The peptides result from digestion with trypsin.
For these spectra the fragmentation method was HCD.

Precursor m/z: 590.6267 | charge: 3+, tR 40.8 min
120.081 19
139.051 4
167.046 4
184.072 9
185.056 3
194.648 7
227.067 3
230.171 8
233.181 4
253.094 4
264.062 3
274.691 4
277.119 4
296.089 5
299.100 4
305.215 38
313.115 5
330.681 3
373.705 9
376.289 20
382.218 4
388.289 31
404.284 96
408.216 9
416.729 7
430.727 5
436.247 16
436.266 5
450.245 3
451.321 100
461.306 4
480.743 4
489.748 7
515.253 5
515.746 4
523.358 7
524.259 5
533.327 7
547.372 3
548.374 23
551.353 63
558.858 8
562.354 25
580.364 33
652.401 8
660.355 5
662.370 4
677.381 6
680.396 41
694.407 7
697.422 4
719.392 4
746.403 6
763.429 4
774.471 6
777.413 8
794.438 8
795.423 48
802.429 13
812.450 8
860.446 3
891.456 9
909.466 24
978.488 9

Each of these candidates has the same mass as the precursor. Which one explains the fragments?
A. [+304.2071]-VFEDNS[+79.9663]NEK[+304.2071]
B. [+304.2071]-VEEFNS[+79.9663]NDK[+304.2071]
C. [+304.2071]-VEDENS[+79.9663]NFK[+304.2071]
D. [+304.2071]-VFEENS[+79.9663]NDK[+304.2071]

A fits best. Ion types: b and y; matched: 8 for A, 5 for B, 4 for C and 4 for D.

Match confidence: 0.99
Assignments:
120.081,imm. F
277.119,FE internal
305.215,whole tag
376.289,a(1)
382.218,y(4)-H3PO4++
404.284,b(1)
451.321,y(1)
523.358,a(2)
551.353,b(2)
562.354,y(2)-H2O
580.364,y(2)
652.401,a(3)
677.381,y(3)-NH3
680.396,b(3)
694.407,y(3)
763.429,y(4)-H3PO4
777.413,b(4)-H2O
795.423,b(4)
891.456,b(5)-H2O
909.466,b(5)
978.488,b(6)-H3PO4